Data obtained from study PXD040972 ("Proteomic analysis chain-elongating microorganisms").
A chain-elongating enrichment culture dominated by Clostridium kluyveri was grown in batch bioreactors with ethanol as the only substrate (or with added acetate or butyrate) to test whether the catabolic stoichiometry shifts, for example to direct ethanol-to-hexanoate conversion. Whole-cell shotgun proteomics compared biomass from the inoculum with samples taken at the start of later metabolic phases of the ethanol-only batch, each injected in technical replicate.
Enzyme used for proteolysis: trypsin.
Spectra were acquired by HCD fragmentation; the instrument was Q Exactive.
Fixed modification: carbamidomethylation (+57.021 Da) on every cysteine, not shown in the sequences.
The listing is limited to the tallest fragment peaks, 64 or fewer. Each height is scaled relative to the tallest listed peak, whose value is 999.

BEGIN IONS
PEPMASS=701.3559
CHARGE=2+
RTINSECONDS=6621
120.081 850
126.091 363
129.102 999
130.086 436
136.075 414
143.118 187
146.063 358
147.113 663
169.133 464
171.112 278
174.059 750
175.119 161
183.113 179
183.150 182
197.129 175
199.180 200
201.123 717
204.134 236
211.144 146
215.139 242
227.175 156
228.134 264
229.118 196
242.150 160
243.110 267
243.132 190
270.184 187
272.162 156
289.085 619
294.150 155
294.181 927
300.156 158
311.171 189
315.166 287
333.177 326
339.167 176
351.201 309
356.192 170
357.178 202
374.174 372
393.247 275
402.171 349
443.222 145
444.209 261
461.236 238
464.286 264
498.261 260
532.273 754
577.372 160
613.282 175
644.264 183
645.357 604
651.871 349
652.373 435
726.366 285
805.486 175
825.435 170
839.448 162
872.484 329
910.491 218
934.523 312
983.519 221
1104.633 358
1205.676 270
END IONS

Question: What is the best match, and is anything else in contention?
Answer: [Acetyl]-MDLQNILAQEGK [almost certain]

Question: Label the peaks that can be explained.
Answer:
129.10 y1-H2O
130.09 y1-NH3
146.06 a1
147.11 y1
174.06 b1
204.13 y2
289.09 b2
315.17 y3-H2O
333.18 y3
356.19 internal LQN
357.18 internal DLQ
374.17 a3
402.17 b3
443.22 y4-H2O
444.21 y4-NH3
461.24 y4
532.27 y5
645.36 y6
872.48 y8
983.52 y9-NH3

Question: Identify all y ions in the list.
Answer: y1, y2, y3, y4, y5, y6 and y8.

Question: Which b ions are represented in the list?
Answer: b1, b2 and b3.

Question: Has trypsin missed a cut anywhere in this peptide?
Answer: Missed sites: 0.